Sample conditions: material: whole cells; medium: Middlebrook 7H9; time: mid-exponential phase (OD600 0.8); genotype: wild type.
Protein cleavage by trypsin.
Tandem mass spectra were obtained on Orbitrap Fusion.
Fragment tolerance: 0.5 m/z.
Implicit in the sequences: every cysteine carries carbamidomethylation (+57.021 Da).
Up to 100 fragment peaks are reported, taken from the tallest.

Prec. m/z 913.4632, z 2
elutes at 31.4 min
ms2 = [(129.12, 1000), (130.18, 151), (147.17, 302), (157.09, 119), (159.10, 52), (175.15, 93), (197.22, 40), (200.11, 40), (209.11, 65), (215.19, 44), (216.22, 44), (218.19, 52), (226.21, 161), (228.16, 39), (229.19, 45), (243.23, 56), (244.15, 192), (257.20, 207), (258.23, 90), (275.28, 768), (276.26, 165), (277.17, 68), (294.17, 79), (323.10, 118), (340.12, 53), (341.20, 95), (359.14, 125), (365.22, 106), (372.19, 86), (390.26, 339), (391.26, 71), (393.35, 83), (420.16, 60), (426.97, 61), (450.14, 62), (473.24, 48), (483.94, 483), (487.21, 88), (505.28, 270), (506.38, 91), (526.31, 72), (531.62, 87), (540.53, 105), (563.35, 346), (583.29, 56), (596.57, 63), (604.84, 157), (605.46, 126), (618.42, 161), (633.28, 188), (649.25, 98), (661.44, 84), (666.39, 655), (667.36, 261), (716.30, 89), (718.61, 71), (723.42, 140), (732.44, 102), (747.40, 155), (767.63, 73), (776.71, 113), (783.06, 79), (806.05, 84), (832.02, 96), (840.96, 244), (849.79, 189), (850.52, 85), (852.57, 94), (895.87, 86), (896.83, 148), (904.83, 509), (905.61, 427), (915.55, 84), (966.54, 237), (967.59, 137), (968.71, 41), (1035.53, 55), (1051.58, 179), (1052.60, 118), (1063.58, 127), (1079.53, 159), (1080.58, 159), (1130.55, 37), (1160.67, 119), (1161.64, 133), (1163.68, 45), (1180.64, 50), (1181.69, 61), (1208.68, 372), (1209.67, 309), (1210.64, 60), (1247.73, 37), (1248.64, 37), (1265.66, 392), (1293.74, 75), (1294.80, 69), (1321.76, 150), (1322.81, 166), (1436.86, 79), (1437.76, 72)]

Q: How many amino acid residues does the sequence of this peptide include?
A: The peptide has 15 residues.

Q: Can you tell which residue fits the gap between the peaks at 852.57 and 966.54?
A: The residue mass of asparagine (N) is 114.04, which matches the gap of 113.97.

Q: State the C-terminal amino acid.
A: Lysine [K].

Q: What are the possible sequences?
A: RHVGTDWNIEIDDKK
Assignment confidence: 99%
Not ruled out: nothing close

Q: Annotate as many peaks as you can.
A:
129.12: a1 or y1-H2O
147.17: y1
159.10: immonium W
257.20: y2-H2O
275.28: y2
294.17: b2
365.22: a3
372.19: y3-H2O
390.26: y3
391.26: y3 M+1
393.35: b3
483.94: b8^2+
505.28: y4
506.38: y4 M+1
540.53: b9^2+
604.84: b10^2+
618.42: y5
661.44: b11^2+
666.39: b6
667.36: b6 M+1
747.40: y6
852.57: b7
904.83: p-H2O^2+
966.54: b8
967.59: b8 M+1
1051.58: a9
1079.53: b9
1160.67: y9
1180.64: a10
1208.68: b10
1209.67: b10 M+1
1293.74: a11
1321.76: b11
1436.86: b12
1437.76: b12 M+1

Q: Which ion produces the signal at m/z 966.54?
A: The ion observed at m/z 966.54 is b8. It represents the first 8 residues (RHVGTDWN), charge 1+.

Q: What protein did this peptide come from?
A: Chaperone protein DnaK (dnaK, A0QQC8), residues 71 to 85.